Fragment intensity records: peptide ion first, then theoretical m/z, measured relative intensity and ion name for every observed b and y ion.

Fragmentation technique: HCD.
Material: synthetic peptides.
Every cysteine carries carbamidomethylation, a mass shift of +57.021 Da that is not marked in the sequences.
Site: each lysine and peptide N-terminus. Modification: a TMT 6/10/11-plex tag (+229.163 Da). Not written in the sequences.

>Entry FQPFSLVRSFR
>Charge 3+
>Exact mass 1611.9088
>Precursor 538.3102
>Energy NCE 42
#m/z  Int. [%]  Annotation
175.119  30.0  y1
322.187  4.0  y2
332.698  3.0  y5 2+
377.239  29.0  b1
389.240  3.0  y6 2+
409.219  13.0  y3
432.756  4.0  y7 2+
505.297  100.0  b2
506.290  22.0  y8 2+
554.817  23.0  y9 2+
565.320  2.0  y4
602.350  3.0  b3
602.856  3.0  b8 2+
618.846  10.0  y10 2+
646.372  3.0  b9 2+
664.389  2.0  y5
749.418  7.0  b4
777.473  2.0  y6
836.450  9.0  b5
864.505  2.0  y7
949.534  3.0  b6
1011.573  2.0  y8
1048.603  5.0  b7
1108.626  6.0  y9

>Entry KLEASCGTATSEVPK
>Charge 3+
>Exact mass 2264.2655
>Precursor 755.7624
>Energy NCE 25
#m/z  Int. [%]  Annotation
237.168  4.0  y2 2+
350.760  1.0  b2 2+
376.276  4.0  y1
415.281  6.0  b3 2+
450.800  4.0  b4 2+
473.328  100.0  y2
494.316  3.0  b5 2+
572.397  20.0  y3
574.331  8.0  b6 2+
587.428  1.0  b1
602.842  6.0  b7 2+
653.365  24.0  b8 2+
688.884  42.0  b9 2+
701.440  12.0  y4
739.408  47.0  b10 2+
782.924  19.0  b11 2+
788.472  22.0  y5
829.555  1.0  b3
847.445  63.0  b12 2+
889.519  21.0  y6
896.979  100.0  b13 2+
900.592  2.0  b4
960.556  9.0  y7
987.624  2.0  b5
1061.604  2.0  y8
1118.625  3.0  y9
1147.655  2.0  b6
1204.676  1.0  b7
1278.656  1.0  y10
1305.724  2.0  b8
1376.761  3.0  b9
1436.725  1.0  y12
1477.808  1.0  b10

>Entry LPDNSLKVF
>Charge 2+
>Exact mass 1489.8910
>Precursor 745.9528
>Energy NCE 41
#m/z  Int. [%]  Annotation
343.254  100.0  b1
440.307  3.0  b2
555.334  39.0  b3
613.879  19.0  b7 2+
622.413  37.0  y3
663.413  2.0  b8 2+
669.377  11.0  b4
735.497  12.0  y4
756.409  17.0  b5
822.529  12.0  y5
869.493  12.0  b6
936.572  21.0  y6
1051.599  9.0  y7
1148.651  48.0  y8

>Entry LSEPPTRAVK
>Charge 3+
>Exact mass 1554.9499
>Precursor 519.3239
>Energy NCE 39
#m/z  Int. [%]  Annotation
343.254  31.0  b1
351.745  4.0  y4 2+
376.276  43.0  y1
430.286  41.0  b2
450.795  5.0  y6 2+
475.344  24.0  y2
499.321  80.0  y7 2+
505.795  8.0  b7 2+
541.314  10.0  b8 2+
546.381  28.0  y3
559.329  100.0  b3
563.843  2.0  y8 2+
607.359  6.0  y9 2+
656.382  11.0  b4
854.482  5.0  b6
900.583  2.0  y6
997.636  9.0  y7
1213.710  4.0  y9

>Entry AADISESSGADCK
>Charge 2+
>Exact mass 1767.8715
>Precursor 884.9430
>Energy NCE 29
#m/z  Int. [%]  Annotation
301.207  25.0  b1
372.244  12.5  b2
487.271  100.0  b3
536.306  100.0  y2
600.355  37.5  b4
779.392  12.5  y5
816.430  25.0  b6
866.424  12.5  y6
953.456  37.5  y7
1082.499  12.5  y8
1169.531  50.0  y9
1233.580  87.5  b11
1282.615  75.0  y10
1468.679  12.5  y12

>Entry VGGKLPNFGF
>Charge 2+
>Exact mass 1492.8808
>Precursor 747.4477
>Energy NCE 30
#m/z  Int. [%]  Annotation
166.086  1.0  y1
223.108  2.0  y2
329.239  52.0  b1
370.176  3.0  y3
386.260  11.0  b2
457.315  81.0  b5 2+
505.842  6.0  b6 2+
562.863  100.0  b7 2+
581.272  32.0  y5
636.397  88.0  b8 2+
664.908  78.0  b9 2+
694.356  7.0  y6
800.539  18.0  b4
913.624  32.0  b5
1108.635  6.0  y8
1124.719  3.0  b7
1165.657  38.0  y9

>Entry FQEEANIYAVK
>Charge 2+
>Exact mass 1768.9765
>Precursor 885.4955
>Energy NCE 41
#m/z  Int. [%]  Annotation
376.276  77.0  y1
377.239  66.0  b1
475.344  37.0  y2
504.308  3.0  y7 2+
505.297  55.0  b2
546.381  34.0  y3
633.351  2.0  y9 2+
634.340  55.0  b3
709.445  27.0  y4
763.382  71.0  b4
822.529  7.0  y5
834.419  47.0  b5
936.572  5.0  y6
948.462  100.0  b6
1007.609  4.0  y7
1061.547  25.0  b7
1136.651  1.0  y8
1224.610  11.0  b8
1265.694  1.0  y9
1295.647  5.0  b9
1394.715  2.0  b10

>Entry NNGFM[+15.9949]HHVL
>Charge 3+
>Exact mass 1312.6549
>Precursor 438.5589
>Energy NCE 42
#m/z  Int. [%]  Annotation
132.102  10.0  y1
231.170  7.0  y2
253.148  1.0  y4 2+
344.213  100.0  b1
368.229  17.0  y3
458.256  45.0  b2
505.288  3.0  y4
515.278  70.0  b3
662.346  33.0  b4
809.381  8.0  b5
946.440  3.0  b6